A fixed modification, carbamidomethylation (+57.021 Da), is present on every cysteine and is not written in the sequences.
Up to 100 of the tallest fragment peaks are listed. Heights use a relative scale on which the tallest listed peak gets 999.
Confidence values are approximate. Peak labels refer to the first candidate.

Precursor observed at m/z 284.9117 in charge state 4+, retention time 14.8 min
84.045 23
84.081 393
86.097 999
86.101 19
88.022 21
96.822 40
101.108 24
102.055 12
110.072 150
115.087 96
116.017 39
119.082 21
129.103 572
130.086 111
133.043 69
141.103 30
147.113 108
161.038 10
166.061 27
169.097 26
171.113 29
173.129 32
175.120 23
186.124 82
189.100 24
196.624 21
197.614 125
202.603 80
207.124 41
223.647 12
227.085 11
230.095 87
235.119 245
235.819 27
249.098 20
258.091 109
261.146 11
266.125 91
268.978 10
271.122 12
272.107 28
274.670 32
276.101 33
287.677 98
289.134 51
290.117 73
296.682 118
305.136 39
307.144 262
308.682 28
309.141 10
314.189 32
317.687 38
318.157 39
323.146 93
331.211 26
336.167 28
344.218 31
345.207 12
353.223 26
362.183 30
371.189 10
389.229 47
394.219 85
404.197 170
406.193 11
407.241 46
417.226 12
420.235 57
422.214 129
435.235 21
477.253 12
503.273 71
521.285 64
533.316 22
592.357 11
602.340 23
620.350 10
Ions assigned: [(147.11, "y1+ +K"), (307.14, "y2+ +C"), (404.20, "y3+ +P"), (202.60, "y3++"), (371.19, "y6++ +HTV"), (171.11, "b2+ +IG"), (533.32, "b5+ +KPH"), (317.69, "b6++ +T"), (129.10, "y1-H2O+"), (130.09, "y1-NH3+"), (289.13, "y2-H2O+"), (290.12, "y2-NH3+"), (362.18, "y6-H2O++"), (141.10, "b3-H2O++"), (308.68, "b6-H2O++"), (318.16, "int(PHT-H2O)"), (336.17, "int(PHT)"), (420.24, "int(GKPH)"), (435.24, "int(PHTV)"), (84.08, "immonium K-NH3"), (86.10, "immonium L/I"), (101.11, "immonium K"), (110.07, "immonium H"), (133.04, "immonium C(cam)")]
Shortlist:
1. IGKPHTVPCK (prob. 99%)
Chemical formula: C50H85N15O13S
Bond coverage: 7 of 9
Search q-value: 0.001
Source protein: Small ribosomal subunit protein uS5 (RPS2, P15880)
Residues: 174-183
Species: Homo sapiens
Measured neutral mass: 1135.618 Da
Stretches of unproven order: I1-G2, K3-P4

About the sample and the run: Sample species: Homo sapiens. Label-free proteomics profiled prostate tissues from prostate cancer patients across five Gleason-based grades relative to benign prostatic hyperplasia to find proteins that separate low and high grade disease. This deposit contains only the five benign prostatic hyperplasia tissues. Sample conditions: material: prostate tissue; clinical group: benign prostatic hyperplasia. Protease for the digest: trypsin. The measurements used Q Exactive as the mass spectrometer and HCD for fragmentation.